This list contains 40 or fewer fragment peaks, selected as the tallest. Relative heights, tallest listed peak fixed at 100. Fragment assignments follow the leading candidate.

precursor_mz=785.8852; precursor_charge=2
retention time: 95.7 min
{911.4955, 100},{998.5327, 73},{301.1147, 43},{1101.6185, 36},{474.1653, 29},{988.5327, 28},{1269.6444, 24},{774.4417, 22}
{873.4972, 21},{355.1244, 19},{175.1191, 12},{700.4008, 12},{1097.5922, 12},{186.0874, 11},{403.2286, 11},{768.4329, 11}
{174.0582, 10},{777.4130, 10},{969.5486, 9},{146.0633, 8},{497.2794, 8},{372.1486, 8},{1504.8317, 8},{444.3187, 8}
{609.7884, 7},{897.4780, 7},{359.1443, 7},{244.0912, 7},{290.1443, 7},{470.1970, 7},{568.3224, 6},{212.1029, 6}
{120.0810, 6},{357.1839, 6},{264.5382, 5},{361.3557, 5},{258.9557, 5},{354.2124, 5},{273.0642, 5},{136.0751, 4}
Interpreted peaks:
175.1191	y1 +R
290.1443	y2 +D
403.2286	y3 +I
700.4008	y6 +PSL
911.4955	y8 +PN
998.5327	y9 +S
1097.5922	y10 +V
1269.6444	y12 +GD
174.0582	b1 +[Acetyl]-M
359.1443	b3 +QG
474.1653	b4 +D
146.0633	a1
186.0874	internal-QG
212.1029	internal-PN
301.1147	internal-QGD
Plausible peptides: {"[Acetyl]-MQGDVSPNPSLIDR": 0.99}
Mods: acetylation on the N-terminus | Chemical formula: C65H107N19O24S | Mass error: +6.5 ppm | Explained intensity: 58% | Bonds covered: 10 of 13 | Source protein: Transmembrane protein 209 (Tmem209, Q8BRG8) | Protein's organism: Mus musculus | Measured neutral mass: 1569.756 Da | Stretches of unproven order: P7-N8, P9-L11

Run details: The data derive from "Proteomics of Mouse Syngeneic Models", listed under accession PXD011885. The origin of the sample is Mus musculus. Experimental condition: strain: CT26; tumor type: colorectal cancer; extract: membrane-enriched fraction. The peptides result from digestion with trypsin. Note that the data were acquired on Q Exactive with HCD fragmentation.